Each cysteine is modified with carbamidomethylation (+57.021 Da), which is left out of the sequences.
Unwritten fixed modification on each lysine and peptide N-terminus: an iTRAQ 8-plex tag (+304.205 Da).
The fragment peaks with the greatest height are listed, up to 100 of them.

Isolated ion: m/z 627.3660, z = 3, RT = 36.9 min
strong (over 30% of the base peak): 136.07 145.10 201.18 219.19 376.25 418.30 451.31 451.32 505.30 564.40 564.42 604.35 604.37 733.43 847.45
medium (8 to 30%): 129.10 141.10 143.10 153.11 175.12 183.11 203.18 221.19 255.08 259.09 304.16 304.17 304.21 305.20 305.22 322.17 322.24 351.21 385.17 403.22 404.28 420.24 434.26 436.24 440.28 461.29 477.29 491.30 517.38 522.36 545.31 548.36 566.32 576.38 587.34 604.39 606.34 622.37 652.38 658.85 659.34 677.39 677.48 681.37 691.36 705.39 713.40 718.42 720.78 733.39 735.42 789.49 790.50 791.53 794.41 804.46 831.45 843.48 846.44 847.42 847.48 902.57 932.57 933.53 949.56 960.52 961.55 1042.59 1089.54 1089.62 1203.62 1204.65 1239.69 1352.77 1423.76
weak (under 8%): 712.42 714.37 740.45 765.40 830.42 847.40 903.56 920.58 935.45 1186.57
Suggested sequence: AEVENLENLLK
Probability correct: 99%
Runners-up: none close
Mods: only the fixed ones
Theoretical neutral mass: 1879.0876 Da
Cleavages seen: 10 of 10
From protein: Uncharacterized protein (Ahy_B06g083630, A0A444YQ97)
Position in protein: 1309-1319
Taxon: Arachis hypogaea
Assigned peaks: 376.25 b(1), 451.32 y(1), 477.29 a(2), 505.30 b(2), 564.40 y(2), 576.38 a(3), 604.35 b(3), 677.48 y(3), 733.39 b(4), 791.53 y(4), 830.42 b(5)-NH3, 847.45 b(5), 902.57 y(5)-H2O, 903.56 y(5)-NH3, 920.58 y(5), 960.52 b(6), 1186.57 b(8)-NH3, 1203.62 b(8)

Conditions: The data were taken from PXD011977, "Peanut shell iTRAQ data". The origin of the sample is Arachis hypogaea. Conditions of this sample: run type: fraction series; material: shell; extract: high-pH reversed-phase peptide fraction; itraq channels: mixed treatment conditions. The digesting enzyme was trypsin. The measurements were made on TripleTOF 5600.